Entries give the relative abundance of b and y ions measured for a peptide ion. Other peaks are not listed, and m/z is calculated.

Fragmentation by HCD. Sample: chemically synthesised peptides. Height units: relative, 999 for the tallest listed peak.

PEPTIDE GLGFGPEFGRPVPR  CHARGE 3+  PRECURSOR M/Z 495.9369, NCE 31
m_z 171.113; relInt 97; label b2
m_z 175.119; relInt 15; label y1
m_z 228.134; relInt 49; label b3
m_z 272.172; relInt 12; label y2
m_z 341.211; relInt 7; label y6^2
m_z 414.746; relInt 52; label y7^2
m_z 468.293; relInt 26; label y4
m_z 479.267; relInt 12; label y8^2
m_z 527.793; relInt 147; label y9^2
m_z 556.304; relInt 447; label y10^2
m_z 629.838; relInt 161; label y11^2
m_z 658.349; relInt 999; label y12^2

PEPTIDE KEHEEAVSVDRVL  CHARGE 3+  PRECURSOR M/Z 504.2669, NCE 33
m_z 132.102; relInt 67; label y1
m_z 198.106; relInt 6; label b3^2
m_z 231.170; relInt 15; label y2
m_z 258.145; relInt 33; label b2
m_z 262.627; relInt 46; label b4^2
m_z 301.187; relInt 54; label y5^2
m_z 327.148; relInt 365; label b5^2
m_z 344.703; relInt 31; label y6^2
m_z 362.667; relInt 818; label b6^2
m_z 387.271; relInt 226; label y3
m_z 394.237; relInt 16; label y7^2
m_z 395.204; relInt 90; label b3
m_z 412.201; relInt 223; label b7^2
m_z 455.717; relInt 66; label b8^2
m_z 494.277; relInt 4; label y9^2
m_z 502.298; relInt 552; label y4
m_z 505.251; relInt 5; label b9^2
m_z 524.246; relInt 43; label b4
m_z 562.765; relInt 2; label b10^2
m_z 601.367; relInt 293; label y5
m_z 627.328; relInt 8; label y11^2
m_z 640.815; relInt 21; label b11^2
m_z 653.289; relInt 70; label b5
m_z 688.399; relInt 999; label y6
m_z 691.849; relInt 2; label y12^2
m_z 724.326; relInt 346; label b6
m_z 787.467; relInt 112; label y7
m_z 823.394; relInt 57; label b7
m_z 858.504; relInt 37; label y8
m_z 910.427; relInt 24; label b8
m_z 987.547; relInt 6; label y9

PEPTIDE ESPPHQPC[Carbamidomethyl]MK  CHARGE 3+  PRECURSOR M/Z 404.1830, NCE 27
m_z 147.113; relInt 197; label y1
m_z 217.082; relInt 252; label b2
m_z 278.153; relInt 20; label y2
m_z 332.151; relInt 579; label y5^2
m_z 387.182; relInt 135; label b7^2
m_z 400.681; relInt 348; label y6^2
m_z 438.184; relInt 24; label y3
m_z 449.207; relInt 749; label y7^2
m_z 497.733; relInt 999; label y8^2
m_z 535.237; relInt 361; label y4
m_z 541.250; relInt 26; label y9^2
m_z 663.295; relInt 71; label y5
m_z 800.354; relInt 62; label y6
m_z 897.407; relInt 30; label y7

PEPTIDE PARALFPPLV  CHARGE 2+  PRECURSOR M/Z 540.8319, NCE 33
m_z 118.086; relInt 24; label y1
m_z 169.097; relInt 2; label b2
m_z 231.170; relInt 12; label y2
m_z 255.163; relInt 7; label b5^2
m_z 325.198; relInt 14; label b3
m_z 328.223; relInt 72; label y3
m_z 328.698; relInt 90; label b6^2
m_z 377.224; relInt 999; label b7^2
m_z 396.235; relInt 11; label b4
m_z 425.276; relInt 285; label y4
m_z 425.750; relInt 212; label b8^2
m_z 482.292; relInt 19; label b9^2
m_z 509.319; relInt 73; label b5
m_z 572.344; relInt 2; label y5
m_z 656.388; relInt 711; label b6
m_z 753.441; relInt 57; label b7
m_z 912.567; relInt 4; label y8
m_z 963.577; relInt 56; label b9
m_z 983.604; relInt 7; label y9

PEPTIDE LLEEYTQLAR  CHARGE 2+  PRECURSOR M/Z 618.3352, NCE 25
m_z 175.119; relInt 80; label y1
m_z 227.175; relInt 682; label b2
m_z 246.156; relInt 136; label y2
m_z 294.677; relInt 9; label y5^2
m_z 356.218; relInt 161; label b3
m_z 359.240; relInt 132; label y3
m_z 376.208; relInt 37; label y6^2
m_z 440.730; relInt 5; label y7^2
m_z 485.261; relInt 106; label b4
m_z 487.299; relInt 152; label y4
m_z 505.251; relInt 77; label y8^2
m_z 561.793; relInt 98; label y9^2
m_z 588.346; relInt 350; label y5
m_z 648.324; relInt 31; label b5
m_z 749.372; relInt 11; label b6
m_z 751.410; relInt 383; label y6
m_z 877.430; relInt 13; label b7
m_z 880.452; relInt 413; label y7
m_z 990.514; relInt 13; label b8
m_z 1009.495; relInt 999; label y8
m_z 1061.551; relInt 7; label b9
m_z 1122.579; relInt 81; label y9

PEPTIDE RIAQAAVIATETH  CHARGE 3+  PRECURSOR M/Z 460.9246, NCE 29
m_z 129.066; relInt 5; label y2^2
m_z 156.077; relInt 402; label y1
m_z 235.148; relInt 101; label b4^2
m_z 244.111; relInt 7; label y4^2
m_z 257.124; relInt 355; label y2
m_z 270.192; relInt 6; label b2
m_z 270.666; relInt 202; label b5^2
m_z 279.630; relInt 16; label y5^2
m_z 306.185; relInt 216; label b6^2
m_z 336.172; relInt 59; label y6^2
m_z 341.230; relInt 39; label b3
m_z 355.719; relInt 76; label b7^2
m_z 385.706; relInt 6; label y7^2
m_z 386.167; relInt 104; label y3
m_z 412.261; relInt 24; label b8^2
m_z 469.288; relInt 243; label b4
m_z 487.215; relInt 405; label y4
m_z 540.325; relInt 669; label b5
m_z 558.252; relInt 681; label y5
m_z 611.362; relInt 999; label b6
m_z 671.336; relInt 416; label y6
m_z 710.431; relInt 831; label b7
m_z 770.404; relInt 122; label y7
m_z 823.515; relInt 56; label b8
m_z 841.441; relInt 14; label y8
m_z 894.552; relInt 5; label b9

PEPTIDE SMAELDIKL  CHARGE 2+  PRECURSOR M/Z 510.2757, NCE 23
m_z 132.102; relInt 263; label y1
m_z 219.080; relInt 414; label b2
m_z 260.197; relInt 146; label y2
m_z 290.117; relInt 118; label b3
m_z 373.281; relInt 89; label y3
m_z 401.239; relInt 52; label y7^2
m_z 419.159; relInt 71; label b4
m_z 444.728; relInt 38; label b8^2
m_z 466.760; relInt 66; label y8^2
m_z 488.308; relInt 74; label y4
m_z 601.392; relInt 168; label y5
m_z 647.271; relInt 45; label b6
m_z 730.435; relInt 207; label y6
m_z 760.355; relInt 53; label b7
m_z 801.472; relInt 999; label y7